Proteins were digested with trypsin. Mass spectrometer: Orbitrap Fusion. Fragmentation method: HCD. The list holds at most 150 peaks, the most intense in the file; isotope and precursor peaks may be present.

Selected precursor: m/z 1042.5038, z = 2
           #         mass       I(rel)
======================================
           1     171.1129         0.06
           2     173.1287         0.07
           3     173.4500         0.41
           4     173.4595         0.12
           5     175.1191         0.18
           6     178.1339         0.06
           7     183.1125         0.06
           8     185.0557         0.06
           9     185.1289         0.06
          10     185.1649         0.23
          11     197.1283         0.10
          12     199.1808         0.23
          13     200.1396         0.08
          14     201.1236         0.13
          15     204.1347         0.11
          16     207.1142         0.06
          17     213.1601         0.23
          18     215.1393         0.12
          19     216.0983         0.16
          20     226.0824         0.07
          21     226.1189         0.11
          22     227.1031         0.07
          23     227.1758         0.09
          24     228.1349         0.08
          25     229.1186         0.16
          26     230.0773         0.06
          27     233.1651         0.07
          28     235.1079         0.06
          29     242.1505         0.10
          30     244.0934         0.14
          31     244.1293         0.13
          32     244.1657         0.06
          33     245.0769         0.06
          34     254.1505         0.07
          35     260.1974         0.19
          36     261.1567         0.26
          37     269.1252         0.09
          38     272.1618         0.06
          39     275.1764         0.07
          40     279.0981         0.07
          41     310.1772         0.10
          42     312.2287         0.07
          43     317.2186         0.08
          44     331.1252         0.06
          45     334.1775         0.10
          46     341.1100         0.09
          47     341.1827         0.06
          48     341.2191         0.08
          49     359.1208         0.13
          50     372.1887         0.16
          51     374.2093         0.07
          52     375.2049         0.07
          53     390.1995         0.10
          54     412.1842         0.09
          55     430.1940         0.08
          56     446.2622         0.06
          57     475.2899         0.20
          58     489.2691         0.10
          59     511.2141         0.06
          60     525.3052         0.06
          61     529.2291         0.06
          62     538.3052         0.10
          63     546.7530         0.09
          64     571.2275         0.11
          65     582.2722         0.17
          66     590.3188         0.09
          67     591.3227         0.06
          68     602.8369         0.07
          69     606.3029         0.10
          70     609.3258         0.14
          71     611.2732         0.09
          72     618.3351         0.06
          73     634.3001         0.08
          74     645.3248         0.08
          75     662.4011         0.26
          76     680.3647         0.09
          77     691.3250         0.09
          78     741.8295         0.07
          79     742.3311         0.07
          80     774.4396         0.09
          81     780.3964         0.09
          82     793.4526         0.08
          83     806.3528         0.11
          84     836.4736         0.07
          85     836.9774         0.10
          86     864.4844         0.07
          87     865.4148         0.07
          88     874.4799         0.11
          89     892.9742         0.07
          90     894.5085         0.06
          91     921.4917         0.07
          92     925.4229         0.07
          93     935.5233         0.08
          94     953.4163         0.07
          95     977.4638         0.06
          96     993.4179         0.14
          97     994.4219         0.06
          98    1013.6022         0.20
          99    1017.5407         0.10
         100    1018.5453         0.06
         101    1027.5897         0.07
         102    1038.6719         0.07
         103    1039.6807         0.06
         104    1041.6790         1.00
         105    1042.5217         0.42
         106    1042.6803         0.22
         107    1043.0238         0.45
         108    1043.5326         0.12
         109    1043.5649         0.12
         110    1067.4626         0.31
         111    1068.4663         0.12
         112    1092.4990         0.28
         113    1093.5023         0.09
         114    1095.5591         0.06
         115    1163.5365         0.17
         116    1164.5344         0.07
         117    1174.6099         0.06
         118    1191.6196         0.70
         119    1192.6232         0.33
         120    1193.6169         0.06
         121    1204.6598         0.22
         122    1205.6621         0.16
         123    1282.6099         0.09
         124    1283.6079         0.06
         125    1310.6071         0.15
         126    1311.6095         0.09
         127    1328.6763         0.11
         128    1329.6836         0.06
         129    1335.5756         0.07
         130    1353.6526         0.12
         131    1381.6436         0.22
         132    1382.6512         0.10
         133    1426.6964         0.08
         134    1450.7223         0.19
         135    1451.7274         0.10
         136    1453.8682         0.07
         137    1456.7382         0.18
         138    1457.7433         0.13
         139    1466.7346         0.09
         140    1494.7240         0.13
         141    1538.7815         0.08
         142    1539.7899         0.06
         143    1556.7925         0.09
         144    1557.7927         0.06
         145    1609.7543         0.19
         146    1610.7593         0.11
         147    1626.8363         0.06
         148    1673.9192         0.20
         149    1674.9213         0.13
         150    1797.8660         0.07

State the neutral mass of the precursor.
That works out to 2082.993 Da: (m/z − 1.00728) × 2.

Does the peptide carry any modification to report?
None to report.

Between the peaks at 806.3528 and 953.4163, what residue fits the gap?
The gap amounts to 147.0635; the matching residue is phenylalanine (F) at residue mass 147.0684.

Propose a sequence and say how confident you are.
LGYYHGDFNPGNFLVENK - strong, 90%

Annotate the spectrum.
y2 = 261.16; y3 = 390.20; y4 = 489.27; y9 = 1017.54; b2 = 171.11; b3 = 334.18; b5 = 634.30; b6 = 691.33; b7 = 806.35; b8 = 953.42; b9 = 1067.46; b11²⁺ = 611.27; b12 = 1335.58; b13²⁺ = 741.83; y2-NH3 = 244.13; y3-H2O = 372.19; a5 = 606.30; a8 = 925.42; b13²⁺ isotope = 742.33; y9 isotope = 1018.55; b9 isotope = 1068.47
Apparently also in the isolation window: YGITREEQDAFALDSQLK [z=2] - y2 = 260.20; y4 = 475.29; y5 = 590.32; y7 = 774.44; b9 = 1092.50; b10 = 1163.54; b11 = 1310.61; b12 = 1381.64; b13 = 1494.72; b14 = 1609.75